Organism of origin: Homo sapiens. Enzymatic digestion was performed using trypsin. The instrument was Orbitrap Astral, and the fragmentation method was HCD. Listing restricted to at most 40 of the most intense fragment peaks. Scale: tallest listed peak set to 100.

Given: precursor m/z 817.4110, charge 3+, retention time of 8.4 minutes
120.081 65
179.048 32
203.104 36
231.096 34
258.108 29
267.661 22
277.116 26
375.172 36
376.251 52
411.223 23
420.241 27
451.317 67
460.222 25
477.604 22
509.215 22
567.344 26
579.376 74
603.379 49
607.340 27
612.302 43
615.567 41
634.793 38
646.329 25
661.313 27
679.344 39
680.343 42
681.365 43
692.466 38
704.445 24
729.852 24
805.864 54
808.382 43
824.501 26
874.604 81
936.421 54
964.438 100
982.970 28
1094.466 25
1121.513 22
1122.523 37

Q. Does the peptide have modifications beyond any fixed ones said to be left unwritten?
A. Yes. Reportable: a TMTpro tag on the N-terminus and a TMTpro tag on K15.

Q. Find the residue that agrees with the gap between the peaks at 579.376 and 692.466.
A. The interval measures 113.090 and matches leucine or isoleucine (L/I), residue mass 113.084.

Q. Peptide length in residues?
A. 15 residues in total.

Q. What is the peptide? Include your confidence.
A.
* [TMTpro]-DMQEQGQFETEMLQK[TMTpro], high

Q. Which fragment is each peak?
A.
ion	m/z
y2	579.376
y1	451.317
Imm-F	120.081
b4	808.382
b3	679.344
y3	692.466
b1	420.241
b7	1121.513

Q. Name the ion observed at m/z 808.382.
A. The ion at m/z 808.382 is b4, corresponding to the first 4 residues (DMQE), charge 1+.

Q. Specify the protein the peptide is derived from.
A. A-kinase anchor protein 9 (AKAP9, Q99996), residues 2524 to 2538.